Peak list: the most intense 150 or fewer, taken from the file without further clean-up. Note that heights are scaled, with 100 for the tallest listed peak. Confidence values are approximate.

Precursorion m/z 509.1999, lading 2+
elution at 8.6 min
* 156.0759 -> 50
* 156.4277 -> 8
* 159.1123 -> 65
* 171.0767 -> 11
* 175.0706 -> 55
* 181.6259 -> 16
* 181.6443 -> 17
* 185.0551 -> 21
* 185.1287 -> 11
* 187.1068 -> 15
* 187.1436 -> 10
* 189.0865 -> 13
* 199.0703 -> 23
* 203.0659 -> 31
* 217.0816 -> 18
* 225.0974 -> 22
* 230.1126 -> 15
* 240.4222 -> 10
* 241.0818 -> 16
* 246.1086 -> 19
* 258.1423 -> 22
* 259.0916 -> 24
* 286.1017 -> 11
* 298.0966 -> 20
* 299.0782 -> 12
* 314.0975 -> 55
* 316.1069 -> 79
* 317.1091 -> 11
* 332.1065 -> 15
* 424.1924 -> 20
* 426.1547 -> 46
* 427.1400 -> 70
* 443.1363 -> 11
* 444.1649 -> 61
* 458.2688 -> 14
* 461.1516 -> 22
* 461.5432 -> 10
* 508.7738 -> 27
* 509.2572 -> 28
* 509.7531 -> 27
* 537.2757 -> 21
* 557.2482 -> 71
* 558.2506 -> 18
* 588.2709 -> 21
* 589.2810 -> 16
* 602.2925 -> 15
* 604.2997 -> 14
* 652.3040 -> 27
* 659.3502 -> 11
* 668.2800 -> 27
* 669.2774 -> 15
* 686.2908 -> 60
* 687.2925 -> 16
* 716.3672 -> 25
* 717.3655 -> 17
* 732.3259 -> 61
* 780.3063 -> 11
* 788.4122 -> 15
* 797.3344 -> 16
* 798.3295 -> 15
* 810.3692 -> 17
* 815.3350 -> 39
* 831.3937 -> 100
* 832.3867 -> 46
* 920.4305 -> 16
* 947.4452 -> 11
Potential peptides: {"DSEEIQC[+57.0215]H": "99%"}
Mods: carbamidomethylation on C7; Precursor error: -1.6 ppm; Matched intensity: 51%; Cleavages seen: 6 of 7; Observed mass: 1016.385 Da; Termini: one end was not made by the enzyme
Peaks accounted for:
mz,ion
156.0759,y1+
316.1069,y2+
444.1649,y3+
557.2482,y4+
686.2908,y5+
815.3350,y6+
203.0659,b2+
332.1065,b3+
461.1516,b4+
298.0966,y2-H2O+
426.1547,y3-H2O+
427.1400,y3-NH3+
668.2800,y5-H2O+
185.0551,b2-H2O+
314.0975,b3-H2O+
443.1363,b4-H2O+
175.0706,a2+
189.0865,internal SE-CO
199.0703,internal SE-H2O
217.0816,internal SE
241.0818,internal EE-H2O
259.0916,internal EE
317.1091,y2+ iso1
558.2506,y4+ iso1
669.2774,y5-H2O+ iso1
687.2925,y5+ iso1

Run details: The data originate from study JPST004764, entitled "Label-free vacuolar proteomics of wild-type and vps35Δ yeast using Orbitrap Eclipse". Sample origin: Saccharomyces cerevisiae. Sample details: strain: BY4741; material: isolated vacuoles; genotype: wild type; time: stationary phase. Digestion: trypsin. Tandem mass spectra were obtained on Orbitrap Eclipse by means of HCD fragmentation.